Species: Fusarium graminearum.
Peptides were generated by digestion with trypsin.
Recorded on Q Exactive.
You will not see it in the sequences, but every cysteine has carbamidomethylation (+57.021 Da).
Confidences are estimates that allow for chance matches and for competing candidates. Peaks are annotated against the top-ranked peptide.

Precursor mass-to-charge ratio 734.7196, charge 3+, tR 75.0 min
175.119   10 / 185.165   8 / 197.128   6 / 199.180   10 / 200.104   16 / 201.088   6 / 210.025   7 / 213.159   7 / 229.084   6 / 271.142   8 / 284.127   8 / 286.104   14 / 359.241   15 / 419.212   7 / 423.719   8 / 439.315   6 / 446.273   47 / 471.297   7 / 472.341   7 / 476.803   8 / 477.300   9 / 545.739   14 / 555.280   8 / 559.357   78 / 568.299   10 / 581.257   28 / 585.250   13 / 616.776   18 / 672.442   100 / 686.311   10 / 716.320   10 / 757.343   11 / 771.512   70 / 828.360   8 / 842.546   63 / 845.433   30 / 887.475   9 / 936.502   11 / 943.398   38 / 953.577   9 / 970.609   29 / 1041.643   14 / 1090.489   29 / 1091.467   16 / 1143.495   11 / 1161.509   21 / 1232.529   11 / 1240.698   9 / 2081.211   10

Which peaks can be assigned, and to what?
y1 = 175.119; y3 = 359.241; y4 = 446.273; y5 = 559.357; y6 = 672.442; y7 = 771.512; y8 = 842.546; y9 = 970.609; y10 = 1041.643; b6 = 585.250; b7 = 686.311; b8 = 757.343; b9 = 828.360; b10 = 943.398; b11 = 1090.489; b12 = 1161.509; b13 = 1232.529; y9-NH3 = 953.577; y9-H2O++ = 476.803; y9-NH3++ = 477.300; b12-H2O = 1143.495; internal-VL-CO = 185.165; internal-PV = 197.128; internal-AQ = 200.104; internal-VL = 213.159; internal-AAQ = 271.142; internal-PVTAAD = 555.280

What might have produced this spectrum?
ADDSPVTAADFAAQAVLISALR (prob. 0.99)

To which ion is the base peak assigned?
At m/z 672.442: y6, corresponding to the last 6 residues (LISALR), charge 1+.

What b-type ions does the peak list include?
b6, b7, b8, b9, b10, b11, b12 and b13.

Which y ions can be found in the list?
y1, y3, y4, y5, y6, y7, y8, y9 and y10.